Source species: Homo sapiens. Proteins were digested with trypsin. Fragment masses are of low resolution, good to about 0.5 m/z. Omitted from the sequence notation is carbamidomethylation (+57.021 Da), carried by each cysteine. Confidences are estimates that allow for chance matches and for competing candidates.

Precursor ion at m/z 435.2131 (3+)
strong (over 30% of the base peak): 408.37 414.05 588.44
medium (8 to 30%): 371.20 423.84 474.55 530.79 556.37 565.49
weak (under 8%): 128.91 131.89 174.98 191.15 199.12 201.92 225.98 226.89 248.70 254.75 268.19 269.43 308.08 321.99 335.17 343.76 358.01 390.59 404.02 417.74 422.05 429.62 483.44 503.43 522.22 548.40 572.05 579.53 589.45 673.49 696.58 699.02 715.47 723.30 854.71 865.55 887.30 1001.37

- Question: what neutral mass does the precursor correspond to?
  1302.617 Da [(m/z − 1.00728) × 3].

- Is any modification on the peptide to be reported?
  Yes, the peptide carries oxidation on M9.

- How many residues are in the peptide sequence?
  Number of residues: 10.

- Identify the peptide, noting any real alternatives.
  KDLCNTHLM[Oxidation]R
Certainty: very strong, 99%

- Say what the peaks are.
  b2-H2O 225.98
y2 321.99
b9-H2O+++ 371.20
y7++ 474.55
y8++ 530.79
b9-H2O++ 556.37
b9++ 565.49
y9++ 588.44

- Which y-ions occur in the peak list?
  y2, y7, y8 and y9.

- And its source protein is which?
  DNA-dependent protein kinase catalytic subunit (PRKDC, P78527), residues 1361 to 1370.

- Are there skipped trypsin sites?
  1 found, after K1.

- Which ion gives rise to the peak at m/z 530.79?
  m/z 530.79 is due to y8++, that is, the last 8 residues (LCNTHLMR), charge 2+.